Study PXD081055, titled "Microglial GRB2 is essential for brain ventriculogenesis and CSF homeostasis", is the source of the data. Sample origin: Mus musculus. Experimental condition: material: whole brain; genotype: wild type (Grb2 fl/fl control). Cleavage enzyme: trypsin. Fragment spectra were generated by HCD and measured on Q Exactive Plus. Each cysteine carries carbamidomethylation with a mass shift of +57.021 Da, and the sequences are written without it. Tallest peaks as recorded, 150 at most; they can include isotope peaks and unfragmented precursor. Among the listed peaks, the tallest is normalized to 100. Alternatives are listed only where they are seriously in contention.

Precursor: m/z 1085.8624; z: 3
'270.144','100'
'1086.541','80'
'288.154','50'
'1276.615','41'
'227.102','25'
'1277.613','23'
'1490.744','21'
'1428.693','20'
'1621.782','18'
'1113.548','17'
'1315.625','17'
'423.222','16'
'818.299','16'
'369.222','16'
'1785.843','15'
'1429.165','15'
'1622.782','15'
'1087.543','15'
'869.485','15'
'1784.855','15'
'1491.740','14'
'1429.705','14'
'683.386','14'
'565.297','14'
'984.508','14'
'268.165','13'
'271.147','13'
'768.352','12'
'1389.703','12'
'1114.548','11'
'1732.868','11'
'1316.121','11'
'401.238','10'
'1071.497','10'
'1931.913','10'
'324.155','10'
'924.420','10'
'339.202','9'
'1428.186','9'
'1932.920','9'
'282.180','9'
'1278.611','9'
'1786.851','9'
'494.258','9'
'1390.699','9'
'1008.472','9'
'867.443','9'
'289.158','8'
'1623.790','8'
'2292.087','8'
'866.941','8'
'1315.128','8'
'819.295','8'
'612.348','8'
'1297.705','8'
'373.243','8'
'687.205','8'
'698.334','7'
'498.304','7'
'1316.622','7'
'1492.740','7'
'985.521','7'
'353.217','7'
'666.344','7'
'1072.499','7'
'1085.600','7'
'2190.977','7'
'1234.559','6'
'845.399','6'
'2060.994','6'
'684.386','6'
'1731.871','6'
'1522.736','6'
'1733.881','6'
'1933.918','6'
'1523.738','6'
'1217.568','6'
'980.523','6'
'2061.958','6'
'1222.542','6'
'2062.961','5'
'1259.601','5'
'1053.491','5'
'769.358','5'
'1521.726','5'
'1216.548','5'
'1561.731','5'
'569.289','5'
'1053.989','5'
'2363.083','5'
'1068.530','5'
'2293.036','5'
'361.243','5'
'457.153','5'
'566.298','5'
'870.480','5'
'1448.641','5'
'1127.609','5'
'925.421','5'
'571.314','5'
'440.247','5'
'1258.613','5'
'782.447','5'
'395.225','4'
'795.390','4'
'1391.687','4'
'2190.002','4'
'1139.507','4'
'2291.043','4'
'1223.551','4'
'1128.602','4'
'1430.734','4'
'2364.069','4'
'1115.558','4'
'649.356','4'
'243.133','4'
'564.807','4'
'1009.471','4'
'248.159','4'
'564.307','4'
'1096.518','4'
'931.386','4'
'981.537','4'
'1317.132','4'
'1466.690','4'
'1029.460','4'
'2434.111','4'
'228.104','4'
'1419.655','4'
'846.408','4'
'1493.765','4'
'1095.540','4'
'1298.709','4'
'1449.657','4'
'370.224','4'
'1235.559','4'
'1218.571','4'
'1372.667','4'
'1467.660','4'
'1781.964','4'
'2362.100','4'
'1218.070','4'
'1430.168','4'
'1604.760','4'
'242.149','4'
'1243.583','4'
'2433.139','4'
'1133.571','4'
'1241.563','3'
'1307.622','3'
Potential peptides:
- SSLLPEPVAATEEFYMTIYEDSVANHLTK (confident, 99%)
Modified residues: none
Molecular formula: C146H223N33O49S
Theoretical neutral mass: 3254.5693 Da
Precursor mass error: -1.2 ppm
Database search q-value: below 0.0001
Protein match: Diacylglycerol kinase eta (Dgkh, D3YXJ0)
Protein's organism: Mus musculus
Precursor neutral mass: 3254.565 Da
Stretches of unproven order: S1-L3, P5-E6, P7-V8, T28-K29
Marked peaks:
internal PE: 227.102
internal PE M+1: 228.104
internal VAA: 242.149
y2: 248.159
internal PVA: 268.165
b3-H2O: 270.144
b3-H2O M+1: 271.147
b3: 288.154
b3 M+1: 289.158
internal PEP: 324.155
internal PVAA: 339.202
y3: 361.243
a4: 373.243
b4: 401.238
internal PEPV: 423.222
internal PVAAT: 440.247
internal PEPVA: 494.258
y4: 498.304
internal PEPVAA: 565.297
internal PEPVAA M+1: 566.298
internal PVAATE: 569.289
y5: 612.348
y6-NH3: 666.344
y6: 683.386
y6 M+1: 684.386
y7: 782.447
y8: 869.485
y9: 984.508
y10-H2O: 1095.540
y10-NH3: 1096.518
y10: 1113.548
y10 M+1: 1114.548
y10 M+2: 1115.558
y11-H2O: 1258.613
y11-NH3: 1259.601
y11: 1276.615
y11 M+1: 1277.613
y11 M+2: 1278.611
y23++: 1315.128
y23++ M+1: 1315.625
y23++ M+2: 1316.121
y23++ M+3: 1316.622
y12-NH3: 1372.667
y12: 1389.703
y12 M+1: 1390.699
y25-NH3++: 1419.655
y25++: 1428.186
y25++ M+1: 1428.693
y13: 1490.744
y13 M+1: 1491.740
y13 M+2: 1492.740
y14-NH3: 1604.760
y14: 1621.782
y14 M+1: 1622.782
y14 M+2: 1623.790
y15: 1784.855
y16: 1931.913
y16 M+1: 1932.920
y16 M+2: 1933.918
y17: 2060.994
y18: 2190.002
y19: 2291.043
y20: 2362.100
y21: 2433.139